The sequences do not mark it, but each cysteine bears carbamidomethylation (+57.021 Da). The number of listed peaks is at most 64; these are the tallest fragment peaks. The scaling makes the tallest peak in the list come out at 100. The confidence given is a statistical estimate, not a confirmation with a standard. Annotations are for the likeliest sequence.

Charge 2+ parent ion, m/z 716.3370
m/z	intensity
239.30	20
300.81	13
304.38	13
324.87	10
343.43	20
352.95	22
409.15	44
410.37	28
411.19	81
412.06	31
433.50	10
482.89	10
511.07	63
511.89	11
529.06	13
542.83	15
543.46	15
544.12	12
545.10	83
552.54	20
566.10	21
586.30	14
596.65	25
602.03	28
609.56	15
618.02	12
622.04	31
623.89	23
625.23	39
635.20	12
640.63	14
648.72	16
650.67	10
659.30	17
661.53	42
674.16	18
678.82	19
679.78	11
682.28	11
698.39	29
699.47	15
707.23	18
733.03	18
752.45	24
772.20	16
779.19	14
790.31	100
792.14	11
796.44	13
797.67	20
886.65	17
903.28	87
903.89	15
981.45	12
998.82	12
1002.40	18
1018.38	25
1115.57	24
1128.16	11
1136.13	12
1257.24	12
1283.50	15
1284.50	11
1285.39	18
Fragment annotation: {"304.38": "y2+ +ER", "661.53": "y5+ +DLE", "790.31": "y6+ +E", "903.28": "y7+ +I", "1002.40": "y8+ +V", "529.06": "b5+", "511.07": "b5-H2O+", "625.23": "b6-NH3+", "981.45": "b9-H2O+", "707.23": "p-H2O++", "511.89": "b5-H2O+ M+1"}
Sequence: EGNEVIEDLEER - 99%
Mods: none
Elemental formula: C58H94N16O26
Precursor mass error: +4.8 ppm
Intensity explained: 28%
Bonds covered: 5 of 11
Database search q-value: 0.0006
Protein's organism: Trichococcus patagoniensis
Measured neutral mass: 1430.659 Da

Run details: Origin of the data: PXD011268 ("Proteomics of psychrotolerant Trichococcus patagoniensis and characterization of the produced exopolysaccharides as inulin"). The sample was taken from Trichococcus patagoniensis. The sample: strain: DSM 18806T; material: cells; treatment: growth at 30 °C; extract: French press lysate, in-gel tryptic digest; fraction: gel slice d. The digestion used trypsin. The spectra come from LTQ Orbitrap, and fragmentation was by CID. MS2 resolution: low (0.5 m/z tolerance).